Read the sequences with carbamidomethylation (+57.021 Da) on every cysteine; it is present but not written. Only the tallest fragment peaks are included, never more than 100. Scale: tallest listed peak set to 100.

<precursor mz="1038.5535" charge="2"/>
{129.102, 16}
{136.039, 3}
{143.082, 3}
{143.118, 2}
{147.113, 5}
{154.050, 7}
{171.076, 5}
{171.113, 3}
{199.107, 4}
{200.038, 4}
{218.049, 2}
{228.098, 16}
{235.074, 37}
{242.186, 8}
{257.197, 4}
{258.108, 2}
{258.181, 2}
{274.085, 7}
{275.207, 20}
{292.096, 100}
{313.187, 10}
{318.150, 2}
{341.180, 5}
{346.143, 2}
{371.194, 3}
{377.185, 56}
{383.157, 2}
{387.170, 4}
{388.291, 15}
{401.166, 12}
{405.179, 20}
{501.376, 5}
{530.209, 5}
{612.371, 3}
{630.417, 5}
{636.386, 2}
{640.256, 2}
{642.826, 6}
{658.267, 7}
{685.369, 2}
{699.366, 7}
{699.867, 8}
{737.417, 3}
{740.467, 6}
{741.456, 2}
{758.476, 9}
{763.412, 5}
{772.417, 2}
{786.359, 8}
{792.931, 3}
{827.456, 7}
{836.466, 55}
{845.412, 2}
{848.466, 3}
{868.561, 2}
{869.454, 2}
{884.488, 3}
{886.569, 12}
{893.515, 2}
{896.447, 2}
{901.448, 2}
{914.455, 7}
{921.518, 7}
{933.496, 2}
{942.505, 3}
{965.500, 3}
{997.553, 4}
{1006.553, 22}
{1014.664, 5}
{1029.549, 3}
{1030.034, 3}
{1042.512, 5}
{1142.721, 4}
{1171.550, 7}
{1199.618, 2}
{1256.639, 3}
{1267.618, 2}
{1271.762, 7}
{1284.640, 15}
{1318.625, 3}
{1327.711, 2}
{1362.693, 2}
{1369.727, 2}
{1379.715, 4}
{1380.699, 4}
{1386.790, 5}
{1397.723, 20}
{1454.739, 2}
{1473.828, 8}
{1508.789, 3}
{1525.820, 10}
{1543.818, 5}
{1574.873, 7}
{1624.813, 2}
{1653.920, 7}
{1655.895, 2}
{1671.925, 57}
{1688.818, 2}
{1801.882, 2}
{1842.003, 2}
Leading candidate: SM[Oxidation]GLPTSDEQKKQEILKK
Estimated probability: 99%
Mods: oxidation on M2
Calculated mass: 2075.0933 Da
Precursor mass error: -0.4 ppm
Share of listed intensity explained: 76%
Measured neutral mass: 2075.092 Da
Order not shown by the fragments: S1-M2
Assignments: y1-H2O = 129.102; internal GL-CO = 143.118; y1 = 147.113; b2-CH4SO = 171.076; internal GL = 171.113; internal PT = 199.107; b3-CH4SO = 228.098; b2 = 235.074; internal LK = 242.186; y2-H2O = 257.197; internal EQ = 258.108; y2-NH3 = 258.181; b3-H2O = 274.085; y2 = 275.207; b3 = 292.096; internal M[Oxidation]GL = 318.150; b4-CH4SO = 341.180; internal QEI = 371.194; a4 = 377.185; b4-H2O = 387.170; y3 = 388.291; internal PTSD = 401.166; b4 = 405.179; y4 = 501.376; internal PTSDE = 530.209; y5 = 630.417; y10++ = 636.386; internal PTSDEQ = 658.267; y12++ = 737.417; y6-H2O = 740.467; y6-NH3 = 741.456; y6 = 758.476; y14-H2O++ = 827.456; y14++ = 836.466; y7-H2O = 868.561; y15-NH3++ = 884.488; y7 = 886.569; b16++ = 901.448; y16++ = 921.518; b17++ = 965.500; prec-CH4SO++ = 1006.553; y8 = 1014.664; prec-H2O++ = 1029.549; prec-NH3++ = 1030.034; y9 = 1142.721; y10 = 1271.762; b12 = 1318.625; y11 = 1386.790; y12 = 1473.828; y13 = 1574.873; b15-CH4SO = 1624.813; y14-H2O = 1653.920; y14 = 1671.925; b15 = 1688.818; b16 = 1801.882

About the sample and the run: Species of origin: Homo sapiens. Conditions of this sample: clinical group: histologically normal; time: fetal; material: testis; extract: basic reversed-phase peptide fractionation; method: basic reversed-phase fractionation, LTQ Orbitrap Elite; fraction: 22. Digestion: trypsin. Acquired with HCD fragmentation.